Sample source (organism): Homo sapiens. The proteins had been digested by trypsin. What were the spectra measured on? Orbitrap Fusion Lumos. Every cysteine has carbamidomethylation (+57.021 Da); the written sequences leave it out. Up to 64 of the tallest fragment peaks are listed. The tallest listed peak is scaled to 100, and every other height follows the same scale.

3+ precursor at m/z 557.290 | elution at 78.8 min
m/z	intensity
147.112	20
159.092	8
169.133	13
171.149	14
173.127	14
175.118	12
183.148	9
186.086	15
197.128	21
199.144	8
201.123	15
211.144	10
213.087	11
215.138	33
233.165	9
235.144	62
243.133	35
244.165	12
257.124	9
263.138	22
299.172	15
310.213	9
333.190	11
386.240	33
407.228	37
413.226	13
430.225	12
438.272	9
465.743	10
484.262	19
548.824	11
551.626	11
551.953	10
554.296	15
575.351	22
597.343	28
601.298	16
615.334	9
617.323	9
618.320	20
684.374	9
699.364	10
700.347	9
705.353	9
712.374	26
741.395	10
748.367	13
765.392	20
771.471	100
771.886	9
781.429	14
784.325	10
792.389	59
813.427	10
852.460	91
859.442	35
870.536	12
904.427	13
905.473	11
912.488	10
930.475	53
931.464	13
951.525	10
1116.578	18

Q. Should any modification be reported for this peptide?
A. Nope.

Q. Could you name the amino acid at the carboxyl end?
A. K (lysine).

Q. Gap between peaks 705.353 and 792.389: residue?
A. Measured gap 87.036 versus residue mass 87.032: a match to serine (S).

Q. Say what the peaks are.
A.
- 147.112: y1+ +K
- 333.190: y2+ +W
- 705.353: y5+ +DKE
- 792.389: y6+ +S
- 905.473: y7+ +I
- 618.320: b5+
- 765.392: b6+ +F
- 601.298: b5-NH3+
- 748.367: b6-NH3+
- 159.092: W immonium

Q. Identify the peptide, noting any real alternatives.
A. KDFINFISDKEWK
ID confidence: 99%
Probably co-isolated: AGQQGLSVAFDLATHR/3 at m/z 557.62, with y1+ 175.118, b3+ 257.124, y3+ 413.226, y4+ 484.262, y5+ 597.343, y6+ 712.374, y7+ 859.442, y8+ 930.475, y10+ 1116.578